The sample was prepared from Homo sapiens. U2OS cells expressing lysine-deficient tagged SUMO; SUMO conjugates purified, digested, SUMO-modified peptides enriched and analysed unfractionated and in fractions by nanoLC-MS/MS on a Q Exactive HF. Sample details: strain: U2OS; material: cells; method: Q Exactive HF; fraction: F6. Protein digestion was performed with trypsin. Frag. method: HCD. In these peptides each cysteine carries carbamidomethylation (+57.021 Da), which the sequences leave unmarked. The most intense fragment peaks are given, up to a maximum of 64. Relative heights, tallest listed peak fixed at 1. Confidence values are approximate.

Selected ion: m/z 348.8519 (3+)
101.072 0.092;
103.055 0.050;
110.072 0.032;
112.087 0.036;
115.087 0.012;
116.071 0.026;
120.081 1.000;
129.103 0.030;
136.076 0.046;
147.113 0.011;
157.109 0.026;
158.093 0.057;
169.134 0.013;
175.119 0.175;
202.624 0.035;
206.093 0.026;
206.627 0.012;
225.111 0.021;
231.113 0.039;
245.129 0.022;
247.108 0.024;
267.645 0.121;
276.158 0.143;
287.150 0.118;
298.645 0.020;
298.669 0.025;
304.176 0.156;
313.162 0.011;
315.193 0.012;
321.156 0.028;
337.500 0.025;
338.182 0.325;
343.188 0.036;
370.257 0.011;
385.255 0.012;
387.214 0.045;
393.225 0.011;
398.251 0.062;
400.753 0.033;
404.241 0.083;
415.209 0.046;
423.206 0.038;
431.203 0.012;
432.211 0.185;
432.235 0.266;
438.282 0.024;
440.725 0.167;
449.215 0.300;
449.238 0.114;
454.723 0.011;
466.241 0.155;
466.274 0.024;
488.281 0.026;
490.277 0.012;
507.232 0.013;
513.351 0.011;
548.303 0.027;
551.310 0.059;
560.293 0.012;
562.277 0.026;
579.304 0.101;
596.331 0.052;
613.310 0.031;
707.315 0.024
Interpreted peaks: 175.119 y1 +R | 338.182 y2 +Y | 466.241 y3 +Q | 613.310 y4 +F | 449.238 y6^2+ +RQ | 304.176 b2 +FR | 432.235 b3 +Q | 579.304 b4 +F | 157.109 y1-H2O | 158.093 y1-NH3 | 321.156 y2-NH3 | 449.215 y3-NH3 | 225.111 y3-NH3^2+ | 298.645 y4-NH3^2+ | 440.725 y6-NH3^2+ | 287.150 b2-NH3 | 415.209 b3-NH3 | 562.277 b4-NH3 | 404.241 a3 | 551.310 a4 | 560.293 internal-RQFQ | 101.072 imm Q | 112.087 imm R-NH3 | 120.081 imm F | 136.076 imm Y
Ranking:
- FRQFQYR	0.99
Modified residues: none
Chemical formula: C49H69N15O11
Bond coverage: 6 of 6
Measured neutral mass: 1043.534 Da